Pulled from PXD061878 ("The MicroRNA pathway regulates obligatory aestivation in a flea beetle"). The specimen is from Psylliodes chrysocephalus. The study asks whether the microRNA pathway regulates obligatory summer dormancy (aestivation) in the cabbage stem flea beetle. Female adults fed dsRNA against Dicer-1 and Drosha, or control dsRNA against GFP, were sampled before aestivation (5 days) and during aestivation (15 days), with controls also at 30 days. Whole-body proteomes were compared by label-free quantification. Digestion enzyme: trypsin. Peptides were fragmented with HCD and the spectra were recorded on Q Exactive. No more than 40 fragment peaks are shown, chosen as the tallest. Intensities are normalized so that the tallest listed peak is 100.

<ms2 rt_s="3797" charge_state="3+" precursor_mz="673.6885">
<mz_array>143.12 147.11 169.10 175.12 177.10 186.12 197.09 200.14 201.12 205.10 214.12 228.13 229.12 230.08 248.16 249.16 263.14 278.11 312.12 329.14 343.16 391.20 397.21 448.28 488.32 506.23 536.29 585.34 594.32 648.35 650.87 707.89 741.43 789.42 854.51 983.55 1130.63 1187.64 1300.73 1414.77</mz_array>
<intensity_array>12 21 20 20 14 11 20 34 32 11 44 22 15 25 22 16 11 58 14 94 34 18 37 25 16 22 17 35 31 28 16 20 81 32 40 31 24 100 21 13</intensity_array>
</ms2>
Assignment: VNDLYNIGFEIGVHSITK 99%
Molecular formula: C92H143N23O28
Share of listed intensity explained: 85%
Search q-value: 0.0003
Organism: Psylliodes chrysocephalus
What each peak is:
ion	m/z
y(1)	147.11
int(GF-CO)	177.10
a(2)	186.12
b(2)-NH3	197.09
int(NI-CO)	200.14
int(SI)	201.12
int(GF)	205.10
b(2)	214.12
int(NI)	228.13
int(DL)	229.12
int(ND)	230.08
y(2)	248.16
int(YN)	278.11
b(3)-NH3	312.12
b(3)	329.14
int(NDL)	343.16
int(LYN)	391.20
y(4)	448.28
int(NDLY)	506.23
y(5)	585.34
y(11) 2+	594.32
y(12) 2+	650.87
y(13) 2+	707.89
y(7)	741.43
y(14) 2+	789.42
y(8)	854.51
y(9)	983.55
y(10)	1130.63
y(11)	1187.64
y(12)	1300.73
y(13)	1414.77